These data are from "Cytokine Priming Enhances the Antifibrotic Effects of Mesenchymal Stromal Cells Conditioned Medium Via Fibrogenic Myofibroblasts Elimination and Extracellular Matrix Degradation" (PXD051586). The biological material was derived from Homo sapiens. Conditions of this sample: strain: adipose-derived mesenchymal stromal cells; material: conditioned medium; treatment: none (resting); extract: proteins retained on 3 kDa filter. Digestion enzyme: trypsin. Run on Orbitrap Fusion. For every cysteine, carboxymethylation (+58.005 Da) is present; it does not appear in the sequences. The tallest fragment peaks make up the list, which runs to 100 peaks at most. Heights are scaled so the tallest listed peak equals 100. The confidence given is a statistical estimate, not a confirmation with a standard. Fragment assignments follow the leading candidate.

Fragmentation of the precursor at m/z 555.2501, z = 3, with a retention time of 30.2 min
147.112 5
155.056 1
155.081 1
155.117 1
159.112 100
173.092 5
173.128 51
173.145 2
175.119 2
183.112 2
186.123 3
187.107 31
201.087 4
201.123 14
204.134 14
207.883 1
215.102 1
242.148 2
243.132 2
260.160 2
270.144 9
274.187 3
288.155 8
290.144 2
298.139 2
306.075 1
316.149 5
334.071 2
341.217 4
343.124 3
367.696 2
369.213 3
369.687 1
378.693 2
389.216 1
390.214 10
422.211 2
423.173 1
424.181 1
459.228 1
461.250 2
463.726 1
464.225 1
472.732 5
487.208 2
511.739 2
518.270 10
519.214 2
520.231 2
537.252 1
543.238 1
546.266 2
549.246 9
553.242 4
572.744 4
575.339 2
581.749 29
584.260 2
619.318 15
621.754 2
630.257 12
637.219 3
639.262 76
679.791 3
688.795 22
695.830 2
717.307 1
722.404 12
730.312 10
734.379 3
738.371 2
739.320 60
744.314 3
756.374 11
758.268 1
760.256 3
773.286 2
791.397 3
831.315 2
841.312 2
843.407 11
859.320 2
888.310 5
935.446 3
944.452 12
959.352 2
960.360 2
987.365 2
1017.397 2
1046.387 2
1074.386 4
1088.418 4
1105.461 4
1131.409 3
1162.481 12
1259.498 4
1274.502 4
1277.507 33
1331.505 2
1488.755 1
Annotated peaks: 147.112 = y1; 204.134 = y2; 390.214 = y3; 461.250 = y4; 518.270 = y5; 619.318 = y6; 756.374 = y7; 378.693 = y7^2; 843.407 = y8; 422.211 = y8^2; 944.452 = y9; 472.732 = y9^2; 1105.461 = y10; 553.242 = y10^2; 1162.481 = y11; 581.749 = y11^2; 1277.507 = y12; 639.262 = y12^2; 688.795 = y13^2; 739.320 = y14^2; 187.107 = b2; 288.155 = b3; 186.123 = y2-H2O; 738.371 = y7-H2O; 369.687 = y7-H2O^2; 463.726 = y9-H2O^2; 572.744 = y11-H2O^2; 1259.498 = y12-H2O; 630.257 = y12-H2O^2; 679.791 = y13-H2O^2; 730.312 = y14-H2O^2; 270.144 = b3-H2O; 369.213 = b4-H2O; 159.112 = a2; 260.160 = a3; 549.246 = parent-H2O^3; 173.128 = internal-VT-CO; 183.112 = internal-VT-H2O; 201.123 = internal-VT; 215.102 = internal-VD; 298.139 = internal-TVD-H2O; 316.149 = internal-TVD; 334.071 = internal-DGC; 464.225 = y9-H2O^2+i
Proposed peptide: SVTVDGCTSHTGAWGK
P(correct): 99%
PTMs: only the fixed ones; Formula: C69H106N20O26S; Monoisotopic mass: 1662.7308 Da; Explained intensity: 82%; Bond coverage: 14 of 15; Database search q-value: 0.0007; Protein match: Collagen alpha-1(I) chain (COL1A1, P02452); Residues: 1409-1424; Order not shown by the fragments: S1-V2